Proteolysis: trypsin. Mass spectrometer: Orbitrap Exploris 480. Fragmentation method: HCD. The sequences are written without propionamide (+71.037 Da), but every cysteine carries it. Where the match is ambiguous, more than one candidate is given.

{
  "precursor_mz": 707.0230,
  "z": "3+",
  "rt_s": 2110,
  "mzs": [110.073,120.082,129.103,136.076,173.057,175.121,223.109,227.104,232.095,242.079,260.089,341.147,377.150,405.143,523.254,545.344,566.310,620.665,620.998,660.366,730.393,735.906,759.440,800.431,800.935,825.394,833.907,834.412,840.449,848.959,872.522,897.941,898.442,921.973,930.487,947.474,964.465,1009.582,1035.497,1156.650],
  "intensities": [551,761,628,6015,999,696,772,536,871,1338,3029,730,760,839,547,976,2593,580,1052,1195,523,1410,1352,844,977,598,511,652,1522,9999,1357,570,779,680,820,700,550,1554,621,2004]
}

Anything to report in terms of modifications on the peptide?
No, nothing to report.

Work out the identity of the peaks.
110.073 [immonium H], 120.082 [immonium F], 136.076 [immonium Y], 173.057 [b2+], 175.121 [y1+], 227.104 [internal PE], 232.095 [a3+], 242.079 [b3-H2O+], 260.089 [b3+], 341.147 [internal PEN], 405.143 [b4-H2O+], 545.344 [y4+], 620.665 [y15+++], 620.998 [y15+++ M+1], 660.366 [y5+], 735.906 [y12++], 759.440 [y6+], 800.431 [y13++], 800.935 [y13++ M+1], 840.449 [y14-NH3++], 848.959 [y14++], 872.522 [y7+], 921.973 [y15-NH3++], 930.487 [y15++], 964.465 [b17-NH3++], 1009.582 [y8+], 1156.650 [y9+]

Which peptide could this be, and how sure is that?
DGSYPENTVFHLVDEKLR
Estimated confidence: 99%